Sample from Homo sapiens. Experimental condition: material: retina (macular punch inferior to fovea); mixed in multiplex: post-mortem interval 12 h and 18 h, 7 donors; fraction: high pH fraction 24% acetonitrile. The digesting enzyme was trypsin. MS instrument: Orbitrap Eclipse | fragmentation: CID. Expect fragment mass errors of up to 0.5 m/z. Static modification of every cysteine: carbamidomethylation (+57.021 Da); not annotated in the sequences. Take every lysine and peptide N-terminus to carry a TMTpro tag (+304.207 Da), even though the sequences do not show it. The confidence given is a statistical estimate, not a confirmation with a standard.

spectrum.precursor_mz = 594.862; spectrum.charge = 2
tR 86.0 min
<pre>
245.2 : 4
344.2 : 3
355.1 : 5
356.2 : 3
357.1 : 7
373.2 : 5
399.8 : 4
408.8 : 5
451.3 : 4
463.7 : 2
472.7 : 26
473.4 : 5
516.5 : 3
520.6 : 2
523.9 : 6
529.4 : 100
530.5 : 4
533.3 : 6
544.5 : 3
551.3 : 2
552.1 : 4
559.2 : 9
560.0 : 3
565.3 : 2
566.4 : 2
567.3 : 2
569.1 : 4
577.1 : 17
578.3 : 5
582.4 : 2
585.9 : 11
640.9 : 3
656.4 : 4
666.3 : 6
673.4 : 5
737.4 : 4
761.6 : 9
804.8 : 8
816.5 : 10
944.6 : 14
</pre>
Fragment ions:
  944.6 b6
  585.9 parent-18^2
  816.5 b5
  559.2 y5
  533.3 b2
  373.2 y3
  656.4 y6
  245.2 y2
Interpretation: DLPSVQLL
Certainty: confident
PTMs: only the fixed ones
Explained intensity: 19%
Order not fixed by the main ion series: D1-L2, S4-V5